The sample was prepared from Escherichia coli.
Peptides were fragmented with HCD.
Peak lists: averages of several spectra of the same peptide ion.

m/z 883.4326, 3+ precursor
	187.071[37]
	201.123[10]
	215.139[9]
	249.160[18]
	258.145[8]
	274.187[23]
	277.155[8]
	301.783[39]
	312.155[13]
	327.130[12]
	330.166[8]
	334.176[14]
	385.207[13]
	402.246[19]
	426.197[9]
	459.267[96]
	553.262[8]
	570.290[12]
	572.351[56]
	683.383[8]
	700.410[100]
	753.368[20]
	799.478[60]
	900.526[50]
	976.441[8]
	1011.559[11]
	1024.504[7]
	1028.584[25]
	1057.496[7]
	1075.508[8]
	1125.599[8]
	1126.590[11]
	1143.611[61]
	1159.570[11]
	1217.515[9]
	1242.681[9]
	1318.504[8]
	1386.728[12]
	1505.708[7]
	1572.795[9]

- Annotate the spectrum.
  - y2 +VR, 274.187
- y3 +Q, 402.246
- y4 +G, 459.267
- y5 +L, 572.351
- y6 +Q, 700.410
- y7 +V, 799.478
- y8 +T, 900.526
- y9 +Q, 1028.584
- y10 +D, 1143.611
- y11 +V, 1242.681
- y13 +GS, 1386.728
- y15 +DA, 1572.795
- b2 +GE, 187.071
- b4 +VV, 385.207
- b6 +NA, 570.290
- y6-NH3, 683.383
- y9-NH3, 1011.559
- y10-H2O, 1125.599
- y10-NH3, 1126.590
- b6-NH3, 553.262
- a3, 258.145
- internal TV, 201.123

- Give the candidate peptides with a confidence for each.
  GEVVNAAC(+162.05)AVDAGSVDQTVQLGQVR
ID confidence: secure, 99%
Runners-up: none

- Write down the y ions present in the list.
  y2, y3, y4, y5, y6, y7, y8, y9, y10, y11, y13 and y15.

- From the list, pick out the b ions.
  b2, b4 and b6.

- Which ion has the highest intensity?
  m/z 700.410, ion y6, the last 6 residues (QLGQVR), charge 1+.

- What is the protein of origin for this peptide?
  Type-1 fimbrial protein, A chain (fimA, P04128), residues 37 to 61.